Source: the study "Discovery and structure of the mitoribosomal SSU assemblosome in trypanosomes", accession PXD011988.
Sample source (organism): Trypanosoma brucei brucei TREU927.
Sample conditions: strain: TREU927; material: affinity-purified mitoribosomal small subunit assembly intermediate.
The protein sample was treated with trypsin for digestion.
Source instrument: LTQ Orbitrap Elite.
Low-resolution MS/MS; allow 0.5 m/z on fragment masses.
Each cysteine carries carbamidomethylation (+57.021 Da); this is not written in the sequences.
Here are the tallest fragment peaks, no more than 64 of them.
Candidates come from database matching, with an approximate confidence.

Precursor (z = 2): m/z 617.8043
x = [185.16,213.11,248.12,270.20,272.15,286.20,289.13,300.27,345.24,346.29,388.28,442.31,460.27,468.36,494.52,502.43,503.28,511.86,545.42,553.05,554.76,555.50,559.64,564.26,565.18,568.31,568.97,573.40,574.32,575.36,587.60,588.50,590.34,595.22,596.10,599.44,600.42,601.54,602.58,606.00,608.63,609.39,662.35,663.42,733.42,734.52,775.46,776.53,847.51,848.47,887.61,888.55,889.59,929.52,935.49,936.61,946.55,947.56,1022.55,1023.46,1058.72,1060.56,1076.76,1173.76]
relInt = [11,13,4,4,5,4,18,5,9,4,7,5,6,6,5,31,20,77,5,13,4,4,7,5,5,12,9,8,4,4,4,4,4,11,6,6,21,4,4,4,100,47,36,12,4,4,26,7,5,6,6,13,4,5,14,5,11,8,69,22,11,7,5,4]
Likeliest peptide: VLSCLCNVNR
Probability: 0.99
Could also be: none close
Modified residues: only the fixed ones; Formula: C49H87N17O16S2; Calculated mass: 1233.5958 Da; Share of listed intensity explained: 67%; Cleavages seen: 9 of 9; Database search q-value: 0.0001; Protein match: RNA-editing substrate-binding complex 6 protein domain-containing protein (Tb10.6k15.0310, Q389X9); Position in protein: 341-350; Observed mass: 1233.594 Da
Interpreted peaks: y2 +NR 289.13, y3 +V 388.28, y4 +N 502.43, y5 +C 662.35, y6 +L 775.46, y7 +C 935.49, y7^2 468.36, y8 +S 1022.55, y8^2 511.86, y9^2 +L 568.31, b2 +VL 213.11, b3 +S 300.27, b4 +C 460.27, b5 +L 573.40, b6 +C 733.42, b7 +N 847.51, b8 +V 946.55, b9 +N 1060.56, b4-H2O 442.31, b5-H2O 555.50, b8-NH3 929.52, a2 185.16, a5 545.42, precursor-H2O^2 608.63, b5 M+1 574.32, y5 M+1 663.42, y6 M+1 776.53, y7 M+1 936.61, b8 M+1 947.56, y8 M+1 1023.46